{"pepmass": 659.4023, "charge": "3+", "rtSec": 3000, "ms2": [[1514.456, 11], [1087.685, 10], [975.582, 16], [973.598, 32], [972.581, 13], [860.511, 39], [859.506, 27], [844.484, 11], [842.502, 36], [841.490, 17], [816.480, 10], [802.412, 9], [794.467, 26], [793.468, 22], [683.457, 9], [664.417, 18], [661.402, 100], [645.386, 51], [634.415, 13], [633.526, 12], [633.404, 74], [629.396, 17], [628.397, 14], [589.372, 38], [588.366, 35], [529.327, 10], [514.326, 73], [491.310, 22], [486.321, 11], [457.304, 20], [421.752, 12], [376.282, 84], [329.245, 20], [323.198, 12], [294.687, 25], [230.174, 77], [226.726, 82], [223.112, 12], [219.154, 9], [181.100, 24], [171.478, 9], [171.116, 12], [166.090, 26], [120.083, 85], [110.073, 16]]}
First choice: (tmt)-VQGFPTILVFGPDK(tmt) (99%)
Modifications: a TMT 6/10/11-plex tag on the N-terminus and a TMT 6/10/11-plex tag on K14 | Calculated monoisotopic mass: 1975.1548 Da | Error: +15.3 ppm | Explained intensity: 57% | Cleavages seen: 10 of 13 | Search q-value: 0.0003 | Source protein: Protein disulfide-isomerase 2-3 (PDIL2-3, O48773) | Position in protein: 232-245 | Species: Arabidopsis thaliana | Observed mass: 1975.185 Da | Order not shown by the fragments: P5-T6, L8-F10
Assignments: 661.402 [b_4]; 120.083 [imm(F)]; 376.282 [y_1]; 230.174 [whole tag]; 633.404 [a_4]; 514.326 [b_3]; 645.386 [y_4]; 588.366 [y_3]; 859.506 [b_6]; 294.687 [y_3(2+)]; 491.310 [y_2]; 329.245 [b_1]; 457.304 [b_2]; 841.490 [b_6-H2O]; 634.415 [a_4 13C]; 972.581 [b_7]; 323.198 [y_4(2+)]

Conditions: The sample under study is from Arabidopsis thaliana. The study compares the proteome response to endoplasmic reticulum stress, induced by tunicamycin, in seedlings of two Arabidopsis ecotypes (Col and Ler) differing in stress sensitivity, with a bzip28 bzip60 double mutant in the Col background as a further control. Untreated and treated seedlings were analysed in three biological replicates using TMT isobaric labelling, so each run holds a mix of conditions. Recorded for this sample: material: whole seedlings. The proteins were cleaved with trypsin. MS/MS on Q Exactive, fragmentation by HCD.